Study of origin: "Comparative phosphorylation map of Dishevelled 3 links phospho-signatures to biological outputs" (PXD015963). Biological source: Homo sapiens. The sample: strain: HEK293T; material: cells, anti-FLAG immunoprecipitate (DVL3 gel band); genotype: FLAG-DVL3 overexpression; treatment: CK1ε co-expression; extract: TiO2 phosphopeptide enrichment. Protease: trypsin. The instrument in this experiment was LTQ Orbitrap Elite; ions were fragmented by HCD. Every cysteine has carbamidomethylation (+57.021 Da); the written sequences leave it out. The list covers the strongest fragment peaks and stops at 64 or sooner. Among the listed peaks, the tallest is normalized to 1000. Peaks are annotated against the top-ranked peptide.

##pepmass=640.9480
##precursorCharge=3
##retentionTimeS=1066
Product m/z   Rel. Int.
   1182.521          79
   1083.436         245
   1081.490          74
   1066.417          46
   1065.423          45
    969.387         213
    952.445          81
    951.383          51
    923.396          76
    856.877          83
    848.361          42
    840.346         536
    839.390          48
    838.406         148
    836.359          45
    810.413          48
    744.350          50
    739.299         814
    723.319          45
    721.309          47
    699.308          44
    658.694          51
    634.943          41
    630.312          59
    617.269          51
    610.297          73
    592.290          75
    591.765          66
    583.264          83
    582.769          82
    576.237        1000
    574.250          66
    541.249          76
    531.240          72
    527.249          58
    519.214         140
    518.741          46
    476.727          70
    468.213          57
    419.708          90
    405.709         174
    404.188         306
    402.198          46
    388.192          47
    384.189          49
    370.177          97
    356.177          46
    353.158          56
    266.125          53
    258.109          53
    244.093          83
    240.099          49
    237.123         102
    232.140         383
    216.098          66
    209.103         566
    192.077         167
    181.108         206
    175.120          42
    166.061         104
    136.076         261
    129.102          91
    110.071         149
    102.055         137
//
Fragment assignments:
175.120  y1
232.140  y2
404.188  y4
519.214  y5
576.237  y6
739.299  y7
840.346  y8
969.387  y9
1083.436  y10
856.877  y16++
617.269  y17+++
209.103  b2
266.125  b3
353.158  b4
610.297  b6
370.177  b7++
838.406  b8
419.708  b8++
952.445  b9
476.727  b9++
1081.490  b10
541.249  b10++
1182.521  b11
591.765  b11++
951.383  y9-H2O
1065.423  y10-H2O
1066.417  y10-NH3
848.361  y16-NH3++
592.290  b6-H2O
468.213  b9-NH3++
582.769  b11-H2O++
583.264  b11-NH3++
836.359  b16-H2O++
181.108  a2
810.413  a8
634.943  precursor-H2O+++
216.098  internal NE-CO
244.093  internal NE
402.198  internal GSKE
102.055  Imm-E
110.071  Imm-H
136.076  Imm-Y
Best hit: AHGSKEEVNETYGDGDGR
Match probability: 0.99
PTMs: none | Molecular formula: C77H117N25O33 | Explained intensity: 82% | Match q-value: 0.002 | Observed mass: 1919.822 Da | Cleavage: one end was not made by the enzyme | Order not fixed by the main ion series: K5-E6, G15-D16